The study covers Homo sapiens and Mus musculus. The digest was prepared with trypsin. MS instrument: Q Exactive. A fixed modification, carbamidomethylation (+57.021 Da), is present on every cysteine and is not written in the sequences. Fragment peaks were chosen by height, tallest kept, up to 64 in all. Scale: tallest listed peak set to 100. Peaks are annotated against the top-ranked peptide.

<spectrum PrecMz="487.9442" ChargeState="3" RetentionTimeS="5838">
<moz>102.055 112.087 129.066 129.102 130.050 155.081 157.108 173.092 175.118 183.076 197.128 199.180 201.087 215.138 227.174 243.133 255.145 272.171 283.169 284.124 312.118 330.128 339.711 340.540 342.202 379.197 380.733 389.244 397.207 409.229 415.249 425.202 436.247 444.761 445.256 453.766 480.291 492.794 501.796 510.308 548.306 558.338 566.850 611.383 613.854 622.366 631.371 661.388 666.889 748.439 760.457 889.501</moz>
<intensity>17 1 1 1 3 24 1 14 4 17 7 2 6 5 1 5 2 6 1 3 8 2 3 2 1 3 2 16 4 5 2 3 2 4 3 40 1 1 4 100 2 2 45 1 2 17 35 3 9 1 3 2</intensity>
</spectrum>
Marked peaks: y1 175.12, y2 272.17, y3 409.23, y4^2 283.17, y5^2 339.71, y6^2 389.24, y7^2 453.77, y8^2 510.31, y9^2 566.85, y10^2 631.37, y11^2 666.89, b2 201.09, b3 330.13, y1-H2O 157.11, y2-NH3 255.15, y4-NH3 548.31, y5-NH3 661.39, y6-NH3 760.46, y6-NH3^2 380.73, y7-NH3 889.50, y7-H2O^2 444.76, y7-NH3^2 445.26, y8-NH3^2 501.80, y9-NH3^2 558.34, y10-H2O^2 622.37, b2-H2O 183.08, b3-H2O 312.12, b4-H2O 425.20, a1 102.06, a2 173.09, int. IL-CO 199.18, int. EI-CO 215.14, int. IL 227.17, int. EI 243.13, int. LEV 342.20, immonium R-NH3 112.09
Shortlist:
#1 EAEILEVLRHPR	0.99
Modifications: none; Formula: C64H108N20O19; Matched intensity: 87%; Cleavages seen: 11 of 11; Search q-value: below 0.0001; Protein: Oxygen-dependent coproporphyrinogen-III oxidase, mitochondrial (CPOX, P36551); Protein positions: 439-450; Species: Homo sapiens